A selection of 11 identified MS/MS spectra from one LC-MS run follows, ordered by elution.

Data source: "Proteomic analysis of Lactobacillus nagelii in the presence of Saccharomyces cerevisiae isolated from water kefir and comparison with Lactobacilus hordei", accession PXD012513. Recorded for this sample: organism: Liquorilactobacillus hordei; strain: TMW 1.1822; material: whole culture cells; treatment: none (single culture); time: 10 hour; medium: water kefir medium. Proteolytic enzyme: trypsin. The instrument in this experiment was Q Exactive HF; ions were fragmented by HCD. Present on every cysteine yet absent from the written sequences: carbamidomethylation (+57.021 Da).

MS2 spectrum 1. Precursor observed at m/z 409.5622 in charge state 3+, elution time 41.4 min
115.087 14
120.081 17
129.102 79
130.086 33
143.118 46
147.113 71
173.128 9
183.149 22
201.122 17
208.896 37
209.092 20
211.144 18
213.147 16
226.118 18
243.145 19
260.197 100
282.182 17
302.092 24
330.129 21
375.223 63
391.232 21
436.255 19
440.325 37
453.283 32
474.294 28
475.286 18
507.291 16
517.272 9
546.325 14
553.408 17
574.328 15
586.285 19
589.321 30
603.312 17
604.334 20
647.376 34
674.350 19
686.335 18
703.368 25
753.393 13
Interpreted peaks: 147.113 y1 +K; 260.197 y2 +L; 375.223 y3 +D; 474.294 y4 +V; 589.321 y5 +D; 703.368 y6 +N; 243.145 b2 +NK; 453.283 b4 +PL; 753.393 b7 +AND; 129.102 y1-H2O; 130.086 y1-NH3; 686.335 y6-NH3; 226.118 b2-NH3; 436.255 b4-NH3; 507.291 b5-NH3; 183.149 PL-CO internal; 211.144 PL internal; 282.182 PLA internal; 330.129 DVD internal
Proposed sequence: NKPLANDVDLK (near certain, 99%)
Theoretical neutral mass: 1225.6667 Da
Precursor error: -1.5 ppm
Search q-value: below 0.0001

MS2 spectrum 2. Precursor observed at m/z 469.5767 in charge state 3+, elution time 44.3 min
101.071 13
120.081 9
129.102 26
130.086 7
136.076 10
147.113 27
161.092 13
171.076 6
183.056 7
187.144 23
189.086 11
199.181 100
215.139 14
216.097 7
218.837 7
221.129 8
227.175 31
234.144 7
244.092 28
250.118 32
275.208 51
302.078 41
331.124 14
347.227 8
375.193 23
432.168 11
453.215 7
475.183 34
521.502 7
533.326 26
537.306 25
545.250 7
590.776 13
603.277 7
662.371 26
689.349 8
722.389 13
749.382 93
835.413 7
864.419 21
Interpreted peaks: 147.113 y1 +K; 275.208 y2 +K; 537.306 y4 +FD; 749.382 y6 +PD; 375.193 y6(2+); 864.419 y7 +D; 590.776 y10(2+) +TSQ; 227.175 b2 +IL; 129.102 y1-H2O; 130.086 y1-NH3; 199.181 a2; 161.092 TS-CO internal; 171.076 TS-H2O internal; 187.144 LT-CO internal; 189.086 TS internal; 215.139 LT internal; 216.097 SQ internal; 244.092 QD internal; 331.124 SQD internal; 475.183 DPDF internal; 603.277 PDFDK internal; 101.071 imm(Q); 120.081 imm(F)
Proposed sequence: ILTSQDPDFDKK (near certain, 99%)
Theoretical neutral mass: 1405.7089 Da
Precursor error: -0.5 ppm
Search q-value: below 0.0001

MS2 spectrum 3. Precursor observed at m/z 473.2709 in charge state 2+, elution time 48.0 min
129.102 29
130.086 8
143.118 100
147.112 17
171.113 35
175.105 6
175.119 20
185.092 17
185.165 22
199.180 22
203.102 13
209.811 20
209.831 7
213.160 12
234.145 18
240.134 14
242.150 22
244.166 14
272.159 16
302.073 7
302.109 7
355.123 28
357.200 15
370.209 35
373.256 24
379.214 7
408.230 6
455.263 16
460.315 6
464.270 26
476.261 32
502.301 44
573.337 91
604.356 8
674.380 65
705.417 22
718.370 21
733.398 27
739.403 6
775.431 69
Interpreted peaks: 175.119 y1 +R; 373.256 y3 +VV; 502.301 y4 +E; 573.337 y5 +A; 674.380 y6 +T; 775.431 y7 +T; 171.113 b2 +GL; 272.159 b3 +T; 379.214 y7-H2O(2+); 143.118 a2; 244.166 a3; 464.270 parent-H2O(2+); 185.092 TT-H2O internal; 203.102 TT internal
Proposed sequence: GLTTAEVVR (near certain, 99%)
Theoretical neutral mass: 944.5291 Da
Precursor error: -2.0 ppm
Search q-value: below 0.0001

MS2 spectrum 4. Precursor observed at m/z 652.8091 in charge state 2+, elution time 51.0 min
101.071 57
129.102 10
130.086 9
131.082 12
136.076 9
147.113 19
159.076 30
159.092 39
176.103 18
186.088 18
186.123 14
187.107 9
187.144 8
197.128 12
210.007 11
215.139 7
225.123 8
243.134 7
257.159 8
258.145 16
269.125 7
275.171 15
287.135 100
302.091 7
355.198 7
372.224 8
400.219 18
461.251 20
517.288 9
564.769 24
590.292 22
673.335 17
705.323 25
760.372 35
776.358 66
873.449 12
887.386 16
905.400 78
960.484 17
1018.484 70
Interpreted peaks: 147.113 y1 +K; 275.171 y2 +Q; 461.251 y3 +W; 590.292 y4 +E; 705.323 y5 +D; 776.358 y6 +A; 905.400 y7 +E; 1018.484 y8 +L; 159.076 b2 +TG; 287.135 b3 +Q; 400.219 b4 +L; 129.102 y1-H2O; 130.086 y1-NH3; 257.159 y2-H2O; 258.145 y2-NH3; 887.386 y7-H2O; 564.769 y9-H2O(2+); 269.125 b3-H2O; 131.082 a2; 372.224 a4; 186.088 GQ internal; 215.139 LE-CO internal; 225.123 LE-H2O internal; 243.134 LE internal; 101.071 imm(Q); 159.092 imm(W)
Proposed sequence: TGQLEADEWQK (near certain, 99%)
Theoretical neutral mass: 1303.6044 Da
Precursor error: -0.6 ppm
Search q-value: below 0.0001

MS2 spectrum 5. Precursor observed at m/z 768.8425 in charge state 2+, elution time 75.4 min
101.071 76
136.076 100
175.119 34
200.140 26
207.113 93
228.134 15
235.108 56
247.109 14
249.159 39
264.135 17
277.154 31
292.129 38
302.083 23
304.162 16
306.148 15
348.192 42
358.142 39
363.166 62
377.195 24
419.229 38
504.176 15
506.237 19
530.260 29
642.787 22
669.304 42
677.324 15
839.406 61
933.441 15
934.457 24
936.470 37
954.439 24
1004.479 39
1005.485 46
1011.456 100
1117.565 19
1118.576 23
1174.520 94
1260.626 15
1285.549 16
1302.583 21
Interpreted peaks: 175.119 y1 +R; 377.195 y3 +AM; 506.237 y4 +E; 669.304 y5 +Y; 839.406 y7 +GL; 954.439 y8 +D; 1011.456 y9 +G; 1174.520 y10 +Y; 1302.583 y11 +Q; 235.108 b2 +AY; 363.166 b3 +Q; 1285.549 y11-NH3; 642.787 y11-H2O(2+); 207.113 a2; 264.135 YQ-CO internal; 292.129 YQ internal; 101.071 imm(Q); 136.076 imm(Y)
Proposed sequence: AYQYGDGLYEAMR (near certain, 99%)
Theoretical neutral mass: 1535.6715 Da
Precursor error: -0.7 ppm
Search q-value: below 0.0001
Probably co-isolated: LYAAIAQQFPEER (2+), giving 277.154 b2; 304.162 y2; 348.192 b3; 419.229 b4; 530.260 y4; 677.324 y5; 933.441 y7; 1004.479 y8; 1117.565 y9

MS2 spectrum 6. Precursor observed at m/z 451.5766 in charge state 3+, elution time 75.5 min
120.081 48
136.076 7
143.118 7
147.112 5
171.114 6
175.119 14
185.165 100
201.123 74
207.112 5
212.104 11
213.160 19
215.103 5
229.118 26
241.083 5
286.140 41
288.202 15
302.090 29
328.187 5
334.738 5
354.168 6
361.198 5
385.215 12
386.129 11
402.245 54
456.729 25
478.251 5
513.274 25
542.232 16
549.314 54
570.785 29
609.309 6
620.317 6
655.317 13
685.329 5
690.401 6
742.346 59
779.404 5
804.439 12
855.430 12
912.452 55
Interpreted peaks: 386.129 y3 +HDD; 542.232 y4 +R; 655.317 y5 +L; 742.346 y6 +S; 855.430 y7 +L; 912.452 y8 +G; 456.729 y8(2+); 513.274 y9(2+) +L; 570.785 y10(2+) +D; 620.317 y11(2+) +V; 213.160 b2 +LV; 328.187 b3 +D; 185.165 a2; 143.118 LG-CO internal; 171.114 LG internal; 201.123 LS internal; 215.103 VD internal; 229.118 DL internal; 286.140 DLG internal
Proposed sequence: LVDLGLSLRHDD (near certain, 99%)
Theoretical neutral mass: 1351.7096 Da
Precursor error: -1.2 ppm
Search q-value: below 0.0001

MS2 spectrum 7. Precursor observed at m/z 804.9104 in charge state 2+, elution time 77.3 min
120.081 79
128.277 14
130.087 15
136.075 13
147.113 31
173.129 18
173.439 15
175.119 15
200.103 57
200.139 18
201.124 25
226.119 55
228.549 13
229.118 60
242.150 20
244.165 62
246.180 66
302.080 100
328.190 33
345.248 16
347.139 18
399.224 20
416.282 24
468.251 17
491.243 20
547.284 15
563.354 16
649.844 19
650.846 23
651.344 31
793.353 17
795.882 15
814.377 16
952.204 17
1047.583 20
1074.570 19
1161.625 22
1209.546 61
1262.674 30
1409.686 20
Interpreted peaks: 147.113 y1 +K; 246.180 y2 +V; 345.248 y3 +V; 416.282 y4 +A; 563.354 y5 +F; 1047.583 y9; 1161.625 y10 +N; 1262.674 y11 +T; 200.103 b2 +AQ; 347.139 b3 +M[Oxidation]; 130.087 y1-NH3; 120.081 imm(F)
Proposed sequence: AQM[Oxidation]TNEQNLFAVVK (very likely, 90%)
Theoretical neutral mass: 1607.7977 Da
Precursor error: +5.3 ppm
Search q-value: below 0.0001

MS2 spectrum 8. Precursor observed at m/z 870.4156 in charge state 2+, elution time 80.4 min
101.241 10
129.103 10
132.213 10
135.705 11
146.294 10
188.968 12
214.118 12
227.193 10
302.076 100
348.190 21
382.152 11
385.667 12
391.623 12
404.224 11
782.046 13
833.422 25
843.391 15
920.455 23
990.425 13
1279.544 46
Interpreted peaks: 404.224 y4; 833.422 y8; 920.455 y9 +S; 1279.544 y12 +DDE; 348.190 b3 +VFT
Proposed sequence: VFTIDDESPNAFATGR (very likely, 90%)
Theoretical neutral mass: 1738.8162 Da
Precursor error: +0.2 ppm
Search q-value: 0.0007

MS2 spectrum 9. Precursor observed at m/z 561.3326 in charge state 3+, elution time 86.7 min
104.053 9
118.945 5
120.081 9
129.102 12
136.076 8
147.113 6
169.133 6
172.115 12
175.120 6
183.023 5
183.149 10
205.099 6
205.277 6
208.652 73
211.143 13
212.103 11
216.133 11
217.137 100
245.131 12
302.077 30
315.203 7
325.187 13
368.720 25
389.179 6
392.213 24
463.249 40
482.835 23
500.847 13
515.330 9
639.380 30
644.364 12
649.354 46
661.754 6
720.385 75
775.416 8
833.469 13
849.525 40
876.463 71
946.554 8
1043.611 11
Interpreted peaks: 147.113 y1 +K; 392.213 y4 +GST; 463.249 y5 +A; 649.354 y7 +SV; 720.385 y8 +A; 833.469 y9 +I; 946.554 y10 +L; 1043.611 y11 +P; 216.133 b2 +SK; 315.203 b3 +V; 639.380 b6 +PNL; 368.720 b7(2+) +P; 849.525 b8 +L; 129.102 y1-H2O; 183.149 LP-CO internal; 211.143 LP internal; 212.103 PN internal; 325.187 PNL internal
Proposed sequence: SKVPNLPLIASVAGSTK (near certain, 99%)
Theoretical neutral mass: 1680.9774 Da
Precursor error: -0.9 ppm
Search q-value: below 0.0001

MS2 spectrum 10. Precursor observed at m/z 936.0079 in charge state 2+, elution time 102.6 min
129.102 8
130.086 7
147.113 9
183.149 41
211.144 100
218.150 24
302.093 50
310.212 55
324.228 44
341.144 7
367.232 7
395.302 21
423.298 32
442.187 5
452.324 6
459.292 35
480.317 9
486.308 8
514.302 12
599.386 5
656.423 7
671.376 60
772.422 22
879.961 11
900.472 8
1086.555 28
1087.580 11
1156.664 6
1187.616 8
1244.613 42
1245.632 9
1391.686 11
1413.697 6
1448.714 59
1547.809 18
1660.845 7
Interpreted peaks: 147.113 y1 +K; 218.150 y2 +A; 459.292 y5 +GAI; 671.376 y7 +PD; 772.422 y8 +T; 900.472 y9 +Q; 1086.555 y10 +W; 1187.616 y11 +T; 1244.613 y12 +G; 1391.686 y13 +F; 1448.714 y14 +G; 1547.809 y15 +V; 1660.845 y16 +I; 211.144 b2 +IP; 324.228 b3 +I; 423.298 b4 +V; 480.317 b5 +G; 129.102 y1-H2O; 130.086 y1-NH3; 183.149 a2; 395.302 a4; 452.324 a5; 310.212 PIV internal; 341.144 PDGA internal; 367.232 PIVG internal; 514.302 PIVGF internal
Proposed sequence: IPIVGFGTWQTPDGAIAK (near certain, 99%)
Theoretical neutral mass: 1869.9989 Da
Precursor error: +1.3 ppm
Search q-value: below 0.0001

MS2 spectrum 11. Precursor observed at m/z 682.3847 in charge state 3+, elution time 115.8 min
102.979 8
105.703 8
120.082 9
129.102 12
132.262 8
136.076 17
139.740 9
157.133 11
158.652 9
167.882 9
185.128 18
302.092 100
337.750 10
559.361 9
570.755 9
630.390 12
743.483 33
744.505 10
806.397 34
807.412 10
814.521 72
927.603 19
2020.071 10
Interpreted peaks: 559.361 y4; 630.390 y5 +A; 743.483 y6 +L; 814.521 y7 +A; 927.603 y8 +I; 185.128 b2 +IA; 806.397 b8; 129.102 y1-H2O; 157.133 a2; 136.076 imm(Y)
Proposed sequence: IADKYGASPSQIALAWLLK (very likely, 90%)
Theoretical neutral mass: 2044.1357 Da
Precursor error: -1.7 ppm
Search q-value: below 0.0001